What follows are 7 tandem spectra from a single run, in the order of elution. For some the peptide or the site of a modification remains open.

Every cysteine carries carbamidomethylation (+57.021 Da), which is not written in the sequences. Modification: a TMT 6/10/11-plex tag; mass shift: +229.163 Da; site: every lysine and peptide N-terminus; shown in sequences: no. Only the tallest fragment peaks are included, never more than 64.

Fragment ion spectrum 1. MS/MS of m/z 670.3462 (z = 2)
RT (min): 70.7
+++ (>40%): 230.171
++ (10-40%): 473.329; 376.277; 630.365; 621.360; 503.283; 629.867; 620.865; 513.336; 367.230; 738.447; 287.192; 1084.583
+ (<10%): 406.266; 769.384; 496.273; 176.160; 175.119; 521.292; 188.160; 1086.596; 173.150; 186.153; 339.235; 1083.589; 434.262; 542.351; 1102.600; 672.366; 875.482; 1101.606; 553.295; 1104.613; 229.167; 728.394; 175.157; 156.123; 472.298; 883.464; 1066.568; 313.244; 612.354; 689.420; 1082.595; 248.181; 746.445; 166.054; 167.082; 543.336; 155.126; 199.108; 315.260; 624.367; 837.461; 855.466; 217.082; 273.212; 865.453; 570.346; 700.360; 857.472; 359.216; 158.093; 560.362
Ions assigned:
- 376.277: y1 +K
- 473.329: y2 +P
- 367.230: b1 +H
- 496.273: b2 +E
- 553.295: b3 +G
- 700.360: b4 +F
- 542.351: y3-H3PO4
- 689.420: y4-H3PO4
- 746.445: y5-H3PO4
- 875.482: y6-H3PO4
- 769.384: b5-H3PO4
- 339.235: a1
- 672.366: a4
- 621.360: prec-H3PO4^2
- 230.171: tag ion
Rank 1: HEGFS(+79.97)PK
Estimated probability: 99%

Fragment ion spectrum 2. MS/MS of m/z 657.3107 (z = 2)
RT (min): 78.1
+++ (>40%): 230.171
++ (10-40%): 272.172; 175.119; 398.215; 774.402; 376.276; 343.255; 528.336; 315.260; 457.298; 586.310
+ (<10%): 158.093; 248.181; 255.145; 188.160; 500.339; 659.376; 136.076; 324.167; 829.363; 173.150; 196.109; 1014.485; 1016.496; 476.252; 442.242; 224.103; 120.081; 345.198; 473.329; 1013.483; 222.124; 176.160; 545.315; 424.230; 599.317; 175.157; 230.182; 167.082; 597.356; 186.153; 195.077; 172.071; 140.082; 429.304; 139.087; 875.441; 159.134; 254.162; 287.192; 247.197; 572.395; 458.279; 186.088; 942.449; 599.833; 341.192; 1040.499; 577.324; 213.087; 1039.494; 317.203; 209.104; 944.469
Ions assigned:
- 175.119: y1 +R
- 272.172: y2 +P
- 343.255: b1 +I
- 457.298: b2 +N
- 528.336: b3 +A
- 659.376: b4 +M
- 774.402: b5 +D
- 158.093: y1-NH3
- 254.162: y2-H2O
- 255.145: y2-NH3
- 341.192: y3-H3PO4
- 442.242: y4-H3PO4
- 944.469: b7-H3PO4
- 315.260: a1
- 429.304: a2
- 500.339: a3
- 230.171: tag ion
Rank 1: INAMDTS(+79.97)PR
Estimated probability: 99%

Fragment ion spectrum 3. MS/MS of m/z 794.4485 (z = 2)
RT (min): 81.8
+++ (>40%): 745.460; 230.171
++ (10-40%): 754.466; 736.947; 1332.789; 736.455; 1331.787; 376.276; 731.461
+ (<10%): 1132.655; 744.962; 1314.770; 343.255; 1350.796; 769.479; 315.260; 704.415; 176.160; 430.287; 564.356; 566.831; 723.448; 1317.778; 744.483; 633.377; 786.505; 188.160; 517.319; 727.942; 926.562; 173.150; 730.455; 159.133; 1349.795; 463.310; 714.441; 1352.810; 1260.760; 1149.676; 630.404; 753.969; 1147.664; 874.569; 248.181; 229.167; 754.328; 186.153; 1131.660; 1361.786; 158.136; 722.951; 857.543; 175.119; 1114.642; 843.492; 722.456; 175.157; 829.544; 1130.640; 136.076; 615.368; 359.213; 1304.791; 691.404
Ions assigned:
- 376.276: y1 +K
- 463.310: y2 +S
- 564.356: y3 +T
- 343.255: b1 +L
- 430.287: b2 +S
- 517.319: b3 +S
- 630.404: b4 +L
- 786.505: b5 +R
- 857.543: b6 +A
- 633.377: y4-H3PO4
- 704.415: y5-H3PO4
- 1147.664: y9-H3PO4
- 769.479: b5-NH3
- 926.562: b7-H3PO4
- 1114.642: b9-H3PO4
- 315.260: a1
- 829.544: a6
- 745.460: prec-H3PO4^2
- 230.171: tag ion
Rank 1: LSSLRAS(+79.97)TSK
Estimated probability: 98%

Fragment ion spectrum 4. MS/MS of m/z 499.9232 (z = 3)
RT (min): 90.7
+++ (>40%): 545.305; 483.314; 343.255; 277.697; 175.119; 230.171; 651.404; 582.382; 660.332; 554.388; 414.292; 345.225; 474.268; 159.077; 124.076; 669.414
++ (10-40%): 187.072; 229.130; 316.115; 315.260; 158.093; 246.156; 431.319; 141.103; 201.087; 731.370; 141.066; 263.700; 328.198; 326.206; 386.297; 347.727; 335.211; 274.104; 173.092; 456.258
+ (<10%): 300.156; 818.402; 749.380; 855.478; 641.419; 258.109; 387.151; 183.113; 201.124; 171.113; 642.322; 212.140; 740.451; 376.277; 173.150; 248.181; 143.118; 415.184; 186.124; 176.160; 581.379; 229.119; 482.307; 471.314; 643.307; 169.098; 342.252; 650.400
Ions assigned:
- 175.119: y1 +R
- 246.156: y2 +A
- 345.225: y3 +V
- 474.268: y4 +E
- 545.305: y5 +A
- 660.332: y6 +D
- 731.370: y7 +A
- 818.402: y8 +S
- 343.255: b1 +L
- 414.292: b2 +A
- 158.093: y1-NH3
- 229.130: y2-NH3
- 328.198: y3-NH3
- 456.258: y4-H2O
- 642.322: y6-H2O
- 643.307: y6-NH3
- 483.314: b3-H3PO4
- 582.382: b4-H3PO4
- 669.414: b5-H3PO4
- 749.380: b5-H2O
- 740.451: b6-H3PO4
- 855.478: b7-H3PO4
- 315.260: a1
- 386.297: a2
- 141.066: int SA-H2O
- 143.118: int VA-CO
- 159.077: int SA
- 171.113: int VA
- 173.092: int AE-CO
- 187.072: int AD
- 201.087: int AE
- 201.124: int EV-CO
- 229.119: int EV
- 258.109: int ADA
- 274.104: int SAD
- 300.156: int AEV
- 316.115: int DAE
- 387.151: int ADAE
- 415.184: int DAEV
- 230.171: tag ion
Rank 1: LAS(+79.97)VSADAEVAR
Estimated probability: 99%

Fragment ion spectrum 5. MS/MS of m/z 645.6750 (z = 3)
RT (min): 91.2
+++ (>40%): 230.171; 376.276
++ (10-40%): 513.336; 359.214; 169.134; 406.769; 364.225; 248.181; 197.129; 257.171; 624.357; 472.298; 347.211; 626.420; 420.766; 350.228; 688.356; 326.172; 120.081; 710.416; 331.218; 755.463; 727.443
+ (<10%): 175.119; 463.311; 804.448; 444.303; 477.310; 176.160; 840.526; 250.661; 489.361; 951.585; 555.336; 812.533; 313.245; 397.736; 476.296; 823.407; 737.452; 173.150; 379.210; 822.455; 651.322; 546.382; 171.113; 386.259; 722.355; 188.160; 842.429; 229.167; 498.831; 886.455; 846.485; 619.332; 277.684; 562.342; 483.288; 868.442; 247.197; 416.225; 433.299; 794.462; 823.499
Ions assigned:
- 376.276: y1 +K
- 513.336: y2 +H
- 257.171: y2^2
- 626.420: y3 +L
- 755.463: y4 +E
- 951.585: y6 +PV
- 476.296: y6^2
- 359.214: b1 +E
- 472.298: b2 +I
- 619.332: b3 +M(+15.99)
- 737.452: y4-H2O
- 555.336: b3-CH4SO
- 688.356: b4-H3PO4
- 886.455: b6-H3PO4
- 331.218: a1
- 444.303: a2
- 326.172: int PVE
- 230.171: tag ion
Rank 1: EIM(+15.99)S(+79.97)PTPVELHK
Estimated probability: 70%
Not ruled out: EIM(+15.99)SPT(+79.97)PVELHK (30%)

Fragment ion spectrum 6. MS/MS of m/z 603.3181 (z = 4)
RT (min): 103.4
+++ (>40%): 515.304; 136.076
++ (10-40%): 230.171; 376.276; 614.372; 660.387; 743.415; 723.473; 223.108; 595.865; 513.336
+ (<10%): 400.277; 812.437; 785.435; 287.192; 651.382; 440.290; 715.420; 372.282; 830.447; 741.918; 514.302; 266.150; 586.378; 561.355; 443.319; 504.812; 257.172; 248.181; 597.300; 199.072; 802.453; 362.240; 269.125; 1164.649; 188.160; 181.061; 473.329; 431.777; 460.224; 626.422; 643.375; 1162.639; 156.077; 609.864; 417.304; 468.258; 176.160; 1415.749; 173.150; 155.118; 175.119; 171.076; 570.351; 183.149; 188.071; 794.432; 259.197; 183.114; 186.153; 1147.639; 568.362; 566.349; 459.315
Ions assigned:
- 376.276: y1 +K
- 513.336: y2 +H
- 257.172: y2^2
- 626.422: y3 +L
- 723.473: y4 +P
- 362.240: y4^2
- 440.290: y5^2 +R
- 504.812: y6^2 +E
- 561.355: y7^2 +L
- 287.192: b1 +G
- 400.277: b2 +L
- 515.304: b3 +D
- 614.372: b4 +V
- 743.415: b5 +E
- 830.447: b6 +S
- 431.777: y5-NH3^2
- 595.865: y8-H3PO4^2
- 660.387: y9-H3PO4^2
- 741.918: y10-H3PO4^2
- 785.435: y11-H3PO4^2
- 812.437: b6-H2O
- 259.197: a1
- 372.282: a2
- 586.378: a4
- 715.420: a5
- 802.453: a6
- 136.076: imm Y
- 230.171: tag ion
Rank 1: GLDVESYES(+79.97)LERPLHK
Estimated probability: 99%

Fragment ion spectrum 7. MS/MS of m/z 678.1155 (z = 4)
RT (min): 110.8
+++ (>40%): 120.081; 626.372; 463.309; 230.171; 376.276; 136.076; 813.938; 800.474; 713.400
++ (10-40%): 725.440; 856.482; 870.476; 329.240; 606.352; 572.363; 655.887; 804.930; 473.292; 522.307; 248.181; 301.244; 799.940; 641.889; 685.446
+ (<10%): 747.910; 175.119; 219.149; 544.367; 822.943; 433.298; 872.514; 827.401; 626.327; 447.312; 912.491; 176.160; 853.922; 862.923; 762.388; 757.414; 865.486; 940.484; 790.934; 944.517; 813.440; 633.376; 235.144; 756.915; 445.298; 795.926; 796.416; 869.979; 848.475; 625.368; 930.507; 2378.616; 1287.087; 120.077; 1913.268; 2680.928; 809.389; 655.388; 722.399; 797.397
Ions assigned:
- 376.276: y1 +K
- 463.309: y2 +S
- 626.372: y3 +Y
- 725.440: y4 +V
- 872.514: y5 +F
- 329.240: b1 +V
- 473.292: b3 +GS
- 572.363: b4 +V
- 685.446: b5 +L
- 800.474: b6 +D
- 522.307: b8^2 +SR
- 762.388: b12^2
- 862.923: b14^2 +SN
- 606.352: b10-H3PO4^2
- 655.887: b11-H3PO4^2
- 713.400: b12-H3PO4^2
- 756.915: b13-H3PO4^2
- 797.397: b13-NH3^2
- 813.938: b14-H3PO4^2
- 853.922: b14-H2O^2
- 870.476: b15-H3PO4^2
- 301.244: a1
- 445.298: a3
- 544.367: a4
- 120.081: imm F
- 136.076: imm Y
- 230.171: tag ion
- 757.414: b13-H3PO4^2 iso1
Rank 1: VGSVLDSRVS(+79.97)VDSNLFVYSK
Estimated probability: 98%

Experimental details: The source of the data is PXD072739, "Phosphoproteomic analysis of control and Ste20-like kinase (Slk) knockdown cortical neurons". Species of origin: Mus musculus. Experimental condition: material: cultured cortical neurons; time: 14-15 days in vitro; medium: Basal Medium Eagle with B-27, FBS, glucose, L-glutamine; extract: phosphopeptide enrichment; mixed conditions: control vector (channels 126-128C) and Slk knockdown shRNA (channels 129N-131). Peptides were produced with trypsin as the protease. Instrument: Q Exactive; fragmentation: HCD.